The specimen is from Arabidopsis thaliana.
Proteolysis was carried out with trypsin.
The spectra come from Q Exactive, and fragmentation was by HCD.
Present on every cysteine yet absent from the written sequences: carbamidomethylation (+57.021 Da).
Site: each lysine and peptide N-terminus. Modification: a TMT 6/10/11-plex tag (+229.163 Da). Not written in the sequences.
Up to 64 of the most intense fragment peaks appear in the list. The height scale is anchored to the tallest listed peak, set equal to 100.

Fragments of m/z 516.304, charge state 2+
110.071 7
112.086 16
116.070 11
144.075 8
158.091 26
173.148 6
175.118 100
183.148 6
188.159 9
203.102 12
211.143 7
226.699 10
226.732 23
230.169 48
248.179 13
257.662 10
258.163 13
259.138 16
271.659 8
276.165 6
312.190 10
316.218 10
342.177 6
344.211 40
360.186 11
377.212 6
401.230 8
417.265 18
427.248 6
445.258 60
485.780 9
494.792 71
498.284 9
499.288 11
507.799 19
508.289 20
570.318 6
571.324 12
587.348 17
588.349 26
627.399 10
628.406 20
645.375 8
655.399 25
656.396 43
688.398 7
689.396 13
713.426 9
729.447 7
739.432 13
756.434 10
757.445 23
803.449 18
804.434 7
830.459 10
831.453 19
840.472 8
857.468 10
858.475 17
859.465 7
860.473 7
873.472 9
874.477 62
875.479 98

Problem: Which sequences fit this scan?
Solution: NTPITTR
Reliability: confident

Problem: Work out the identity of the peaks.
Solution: y1 = 175.118, b2 = 445.258, tag ion = 230.169, b1 = 344.211, y1-NH3 = 158.091, b4 = 655.399, a2 = 417.265, y5 = 587.348, immonium R-NH3 = 112.086, y2-NH3 = 259.138, y3-NH3 = 360.186, b5 = 756.434, a4 = 627.399, int(TPI) = 312.190, a1 = 316.218, y6 = 688.398, y2 = 276.165, y5-NH3 = 570.318, y3 = 377.212, b2-H2O = 427.248

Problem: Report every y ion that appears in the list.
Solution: y1, y2, y3, y5 and y6.